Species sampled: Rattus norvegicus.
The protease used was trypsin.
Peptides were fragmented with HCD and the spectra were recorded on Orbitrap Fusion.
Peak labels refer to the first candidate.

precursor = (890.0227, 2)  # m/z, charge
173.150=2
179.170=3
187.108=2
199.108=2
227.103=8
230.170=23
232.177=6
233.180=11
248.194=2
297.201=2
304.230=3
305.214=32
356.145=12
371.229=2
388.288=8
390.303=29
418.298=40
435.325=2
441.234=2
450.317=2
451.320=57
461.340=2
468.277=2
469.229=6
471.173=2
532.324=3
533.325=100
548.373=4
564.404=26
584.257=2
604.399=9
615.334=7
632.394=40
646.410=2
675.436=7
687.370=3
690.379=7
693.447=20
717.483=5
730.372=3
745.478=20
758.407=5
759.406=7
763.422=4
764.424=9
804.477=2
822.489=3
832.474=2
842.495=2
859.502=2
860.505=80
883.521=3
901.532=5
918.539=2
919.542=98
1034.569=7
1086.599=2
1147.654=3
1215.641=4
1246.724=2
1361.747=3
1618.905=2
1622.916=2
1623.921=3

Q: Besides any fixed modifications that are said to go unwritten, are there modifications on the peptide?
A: Yes (a TMTpro tag on the N-terminus and a TMTpro tag on K10).

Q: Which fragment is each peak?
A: y1 +K[TMTpro] 451.320, y2 +L 564.404, y3 +E 693.447, y4 +E 822.489, y5 +P 919.542, y6 +D 1034.569, y7 +L 1147.654, y8 +V 1246.724, y9 +D 1361.747, b1 +[TMTpro]-I 418.298, b2 +D 533.325, b3 +V 632.394, b4 +L 745.478, b5 +D 860.505, b7 +PE 1086.599, b8 +E 1215.641, y3-H2O 675.436, y4-H2O 804.477, y5-H2O 901.532, b5-H2O 842.495, a1 390.303, a3 604.399, a4 717.483, internal PE-CO 199.108, internal PE 227.103, internal PEE 356.145, internal PEEL 469.229, internal DPEE 471.173, cleaved tag 305.214

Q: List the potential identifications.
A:
* [TMTpro]-IDVLDPEELK[TMTpro] - 99%